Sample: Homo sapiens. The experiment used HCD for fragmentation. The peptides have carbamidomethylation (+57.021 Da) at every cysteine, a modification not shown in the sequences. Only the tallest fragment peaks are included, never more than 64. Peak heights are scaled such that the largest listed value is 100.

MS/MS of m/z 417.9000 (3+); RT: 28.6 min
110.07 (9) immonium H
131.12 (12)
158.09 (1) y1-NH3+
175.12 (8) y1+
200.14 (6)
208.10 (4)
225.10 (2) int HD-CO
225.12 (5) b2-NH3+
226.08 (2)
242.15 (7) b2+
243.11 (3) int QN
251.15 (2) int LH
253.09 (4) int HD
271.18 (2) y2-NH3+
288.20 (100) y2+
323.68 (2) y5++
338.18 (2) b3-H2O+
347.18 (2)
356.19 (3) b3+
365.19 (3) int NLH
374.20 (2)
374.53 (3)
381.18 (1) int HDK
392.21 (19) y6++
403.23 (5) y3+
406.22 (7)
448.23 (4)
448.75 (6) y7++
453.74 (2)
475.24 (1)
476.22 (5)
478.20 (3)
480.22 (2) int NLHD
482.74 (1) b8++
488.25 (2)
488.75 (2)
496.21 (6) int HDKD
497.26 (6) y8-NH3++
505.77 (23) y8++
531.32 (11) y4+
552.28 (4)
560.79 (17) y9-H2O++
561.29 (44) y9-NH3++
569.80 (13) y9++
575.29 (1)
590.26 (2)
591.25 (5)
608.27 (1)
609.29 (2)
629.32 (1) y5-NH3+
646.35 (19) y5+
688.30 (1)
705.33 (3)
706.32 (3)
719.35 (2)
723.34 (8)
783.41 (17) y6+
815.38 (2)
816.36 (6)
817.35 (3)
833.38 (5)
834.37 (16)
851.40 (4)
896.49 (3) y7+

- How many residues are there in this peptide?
  Peptide length = 10 residues.

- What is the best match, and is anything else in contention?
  {"LQNLHDKDLR": 0.90}

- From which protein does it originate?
  Endophilin-A1 (SH3GL2, Q99962), residues 143 to 152.

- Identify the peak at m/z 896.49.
  That peak, m/z 896.49, is y7+: the last 7 residues (LHDKDLR), charge 1+.

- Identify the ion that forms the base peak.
  At m/z 288.20: y2+, corresponding to the last 2 residues (LR), charge 1+.

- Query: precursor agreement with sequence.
  Referenced to the computed m/z of 417.8983, the error is +4.0 ppm.